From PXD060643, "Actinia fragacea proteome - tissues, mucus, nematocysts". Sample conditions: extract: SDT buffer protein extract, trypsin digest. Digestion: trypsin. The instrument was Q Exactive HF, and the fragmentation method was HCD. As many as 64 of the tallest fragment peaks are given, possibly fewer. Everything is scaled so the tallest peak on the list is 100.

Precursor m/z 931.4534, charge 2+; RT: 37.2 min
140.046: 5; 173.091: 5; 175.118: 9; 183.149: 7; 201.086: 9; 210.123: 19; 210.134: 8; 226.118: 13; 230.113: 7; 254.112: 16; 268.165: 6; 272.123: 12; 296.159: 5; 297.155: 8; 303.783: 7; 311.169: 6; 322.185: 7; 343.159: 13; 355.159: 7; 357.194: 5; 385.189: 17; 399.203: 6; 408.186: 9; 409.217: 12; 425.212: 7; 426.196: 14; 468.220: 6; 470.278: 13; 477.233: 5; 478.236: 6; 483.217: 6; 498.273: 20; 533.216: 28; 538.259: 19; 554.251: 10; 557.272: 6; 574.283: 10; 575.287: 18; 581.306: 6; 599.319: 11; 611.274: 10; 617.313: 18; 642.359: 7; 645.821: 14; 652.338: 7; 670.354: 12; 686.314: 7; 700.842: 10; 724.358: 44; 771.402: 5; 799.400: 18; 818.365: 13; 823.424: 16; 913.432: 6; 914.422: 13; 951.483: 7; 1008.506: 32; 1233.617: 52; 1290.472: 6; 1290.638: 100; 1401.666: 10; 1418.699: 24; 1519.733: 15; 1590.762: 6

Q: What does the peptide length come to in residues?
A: 18 residues.

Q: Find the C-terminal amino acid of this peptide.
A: That is arginine (R).

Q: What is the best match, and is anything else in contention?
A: {"EAAATQGPQGQVSVESFR": 0.99}

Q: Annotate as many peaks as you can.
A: 173.091: a2; 175.118: y1; 201.086: b2; 226.118: internal-PQ; 230.113: internal-TQ; 254.112: b3-H2O; 272.123: b3; 322.185: y2; 343.159: b4; 409.217: y3; 426.196: b5-H2O; 538.259: y4; 554.251: b6-H2O; 611.274: b7-H2O; 617.313: y11^2; 645.821: y12^2; 700.842: y13-H2O^2; 724.358: y6; 823.424: y7; 951.483: y8; 1008.506: y9; 1233.617: y11; 1290.638: y12; 1401.666: y13-NH3; 1418.699: y13; 1519.733: y14

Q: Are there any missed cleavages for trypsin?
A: No, none.

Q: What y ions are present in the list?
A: y1, y2, y3, y4, y6, y7, y8, y9, y11, y12, y13 and y14.

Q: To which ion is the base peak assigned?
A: The signal at m/z 1290.638 corresponds to y12, namely the last 12 residues (GPQGQVSVESFR), charge 1+.

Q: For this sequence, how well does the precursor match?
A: Theoretical m/z = 931.4556, thus error = -2.3 ppm.